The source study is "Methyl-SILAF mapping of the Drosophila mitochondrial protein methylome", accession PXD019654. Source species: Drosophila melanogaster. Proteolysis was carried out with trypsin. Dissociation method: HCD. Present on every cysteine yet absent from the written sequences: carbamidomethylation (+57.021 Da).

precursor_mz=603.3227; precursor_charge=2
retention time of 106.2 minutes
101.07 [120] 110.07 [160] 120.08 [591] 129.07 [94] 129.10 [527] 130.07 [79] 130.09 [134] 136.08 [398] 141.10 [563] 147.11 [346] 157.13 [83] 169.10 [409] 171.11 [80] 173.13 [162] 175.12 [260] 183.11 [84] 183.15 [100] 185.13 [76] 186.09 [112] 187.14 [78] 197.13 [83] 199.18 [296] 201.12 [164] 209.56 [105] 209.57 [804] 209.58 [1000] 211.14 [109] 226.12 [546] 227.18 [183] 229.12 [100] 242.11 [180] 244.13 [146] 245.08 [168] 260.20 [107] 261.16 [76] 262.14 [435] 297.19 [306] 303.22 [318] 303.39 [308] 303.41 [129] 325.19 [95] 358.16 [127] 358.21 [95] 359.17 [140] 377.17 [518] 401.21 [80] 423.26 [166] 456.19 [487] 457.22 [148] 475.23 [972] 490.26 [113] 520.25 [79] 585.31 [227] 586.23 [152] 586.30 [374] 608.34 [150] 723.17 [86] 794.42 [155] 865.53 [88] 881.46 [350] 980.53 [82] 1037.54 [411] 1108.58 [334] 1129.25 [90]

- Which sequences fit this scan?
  {"PAGVSWGQYLK": 0.99}

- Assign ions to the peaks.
  147.11 → y1+
260.20 → y2+
423.26 → y3+
608.34 → y5+
794.42 → y6+
881.46 → y7+
980.53 → y8+
1037.54 → y9+
1108.58 → y10+
169.10 → b2+
226.12 → b3+
325.19 → b4+
129.10 → y1-H2O+
130.09 → y1-NH3+
141.10 → a2+
297.19 → a4+
244.13 → internal GVS
101.07 → immonium Q
136.08 → immonium Y

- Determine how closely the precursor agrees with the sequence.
  Theoretical m/z = 603.3193, thus error = +5.6 ppm.

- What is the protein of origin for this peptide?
  Ubiquinol-cytochrome c reductase complex assembly factor 6 (sloth2, B7Z0X7), residues 2 to 12.

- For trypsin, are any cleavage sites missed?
  There are none.